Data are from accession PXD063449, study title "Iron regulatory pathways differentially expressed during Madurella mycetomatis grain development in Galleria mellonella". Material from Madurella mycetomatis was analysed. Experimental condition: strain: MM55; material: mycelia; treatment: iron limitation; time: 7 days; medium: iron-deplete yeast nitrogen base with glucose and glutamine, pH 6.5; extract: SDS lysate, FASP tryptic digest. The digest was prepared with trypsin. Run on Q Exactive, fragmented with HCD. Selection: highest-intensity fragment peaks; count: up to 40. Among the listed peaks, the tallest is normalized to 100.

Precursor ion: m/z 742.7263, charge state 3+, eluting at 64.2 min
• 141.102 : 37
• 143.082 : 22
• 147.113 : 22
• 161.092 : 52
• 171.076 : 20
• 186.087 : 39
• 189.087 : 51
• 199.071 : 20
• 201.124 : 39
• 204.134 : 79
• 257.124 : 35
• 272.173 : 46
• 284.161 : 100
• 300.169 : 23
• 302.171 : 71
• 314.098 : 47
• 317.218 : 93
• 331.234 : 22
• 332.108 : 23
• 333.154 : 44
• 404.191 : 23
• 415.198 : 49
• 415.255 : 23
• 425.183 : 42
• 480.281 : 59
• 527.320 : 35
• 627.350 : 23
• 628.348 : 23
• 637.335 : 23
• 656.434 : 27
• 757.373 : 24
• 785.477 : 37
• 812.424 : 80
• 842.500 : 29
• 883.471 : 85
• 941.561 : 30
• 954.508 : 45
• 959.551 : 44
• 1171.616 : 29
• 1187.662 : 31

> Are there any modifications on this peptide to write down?
None.

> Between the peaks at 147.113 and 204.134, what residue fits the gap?
Subtraction gives 57.021, which matches the residue mass of glycine (G) (57.021).

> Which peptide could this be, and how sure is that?
1. TSLIKIEGVDDTAAANFYLGK - 0.99

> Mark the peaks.
284.161 b3-H2O, 317.218 y3, 883.471 y8, 812.424 y7, 204.134 y2, 302.171 b3, 480.281 y4, 161.092 a2, 189.087 b2, 314.098 int(DDT-H2O), 954.508 y9, 333.154 int(ANF), 425.183 int(NFY), 201.124 int(SL), 186.087 int(AN), 785.477 b7, 257.124 int(AAN), 941.561 b9, 842.500 b8, 1171.616 b11, 656.434 b6, 332.108 int(DDT), 404.191 int(AANF), 415.255 b4, 627.350 y5, 147.113 y1, 143.082 int(AA), 171.076 b2-H2O

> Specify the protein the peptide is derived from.
60S ribosomal protein L33-A (MMYC01_200564, A0A175WH47), residues 29 to 49.

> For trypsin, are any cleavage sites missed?
Missed cleavages: 1; C-terminal to K5.

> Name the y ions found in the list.
y1, y2, y3, y4, y5, y7, y8 and y9.

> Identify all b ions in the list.
b2, b3, b4, b6, b7, b8, b9 and b11.